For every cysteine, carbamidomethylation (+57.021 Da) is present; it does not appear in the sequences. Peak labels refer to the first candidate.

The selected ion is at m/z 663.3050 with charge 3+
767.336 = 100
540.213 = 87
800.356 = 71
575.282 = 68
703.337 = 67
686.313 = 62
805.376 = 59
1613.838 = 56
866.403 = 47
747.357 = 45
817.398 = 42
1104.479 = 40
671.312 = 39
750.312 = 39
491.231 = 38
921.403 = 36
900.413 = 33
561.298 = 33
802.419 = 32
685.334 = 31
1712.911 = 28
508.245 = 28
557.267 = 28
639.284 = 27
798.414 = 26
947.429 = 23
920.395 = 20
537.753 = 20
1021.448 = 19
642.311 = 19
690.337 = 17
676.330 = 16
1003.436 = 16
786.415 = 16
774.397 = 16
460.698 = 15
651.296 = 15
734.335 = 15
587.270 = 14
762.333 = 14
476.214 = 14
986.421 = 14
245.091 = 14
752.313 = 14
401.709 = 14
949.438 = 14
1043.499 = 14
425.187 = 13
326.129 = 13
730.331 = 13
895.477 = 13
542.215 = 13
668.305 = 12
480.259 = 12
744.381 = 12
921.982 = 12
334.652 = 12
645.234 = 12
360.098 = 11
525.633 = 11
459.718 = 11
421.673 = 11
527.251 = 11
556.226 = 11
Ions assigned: 767.336 y6+, 540.213 y4+, 575.282 y5-CH4SO+, 703.337 y6-CH4SO+, 805.376 b7+, 866.403 y7+, 1104.479 b10-H2O+, 750.312 y6-NH3+, 921.403 b16++, 561.298 b5+, 639.284 y5+, 920.395 b8+, 1021.448 b9+, 676.330 b6+, 1003.436 b9-H2O+, 460.698 b8++, 476.214 y4-CH4SO+, 949.438 y8-H2O+, 425.187 y3+
Peptide: ADFKVDEDTTVQVDM[+15.9949]MK
Probability: 50%
Alternatives: ADFKVDEDTTVQVDMM[+15.9949]K [50%]
Positional isomers that this scan does not fully resolve.
Measured neutral mass: 1986.893 Da

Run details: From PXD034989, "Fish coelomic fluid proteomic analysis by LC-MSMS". The proteins had been digested by trypsin. The mass spectrometer was timsTOF Pro.